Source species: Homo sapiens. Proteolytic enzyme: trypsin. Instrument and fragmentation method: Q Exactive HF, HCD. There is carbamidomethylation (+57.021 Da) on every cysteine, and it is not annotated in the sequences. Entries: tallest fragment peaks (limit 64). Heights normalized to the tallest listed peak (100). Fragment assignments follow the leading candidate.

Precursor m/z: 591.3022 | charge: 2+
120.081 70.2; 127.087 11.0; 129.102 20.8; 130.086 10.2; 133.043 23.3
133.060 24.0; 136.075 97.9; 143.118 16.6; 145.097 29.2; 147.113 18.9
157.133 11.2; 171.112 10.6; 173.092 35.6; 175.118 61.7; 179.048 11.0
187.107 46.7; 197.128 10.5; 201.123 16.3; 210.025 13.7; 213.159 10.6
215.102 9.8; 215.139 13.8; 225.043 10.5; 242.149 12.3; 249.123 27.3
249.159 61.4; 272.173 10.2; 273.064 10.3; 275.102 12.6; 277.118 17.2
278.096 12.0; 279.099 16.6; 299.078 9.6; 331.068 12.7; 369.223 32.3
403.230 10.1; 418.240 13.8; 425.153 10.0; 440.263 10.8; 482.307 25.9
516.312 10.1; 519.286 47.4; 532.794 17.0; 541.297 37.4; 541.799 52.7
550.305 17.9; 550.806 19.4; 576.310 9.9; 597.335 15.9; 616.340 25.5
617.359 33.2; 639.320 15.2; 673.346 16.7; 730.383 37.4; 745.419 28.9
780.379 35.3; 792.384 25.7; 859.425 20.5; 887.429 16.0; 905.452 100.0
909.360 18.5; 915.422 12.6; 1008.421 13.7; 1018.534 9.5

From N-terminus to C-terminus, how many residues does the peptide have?
Residues: 9.

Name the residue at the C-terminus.
Arginine, i.e. R.

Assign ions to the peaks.
133.04 [Imm-C(cam)], 136.08 [Imm-Y], 175.12 [y1], 249.16 [a2], 403.23 [y3], 516.31 [y4], 617.36 [y5], 745.42 [y6], 905.45 [y7], 1018.53 [y8]

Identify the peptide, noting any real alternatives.
YLCQTLVER
Certainty: confident, 99%
Probably mixed in: DVGRPNFEEGGPTSVGR, 3+, precursor 591.95. Ions: 215.10 [b2], 418.24 [y4], 519.29 [y5], 616.34 [y6], 639.32 [b6], 730.38 [y8], 859.43 [y9]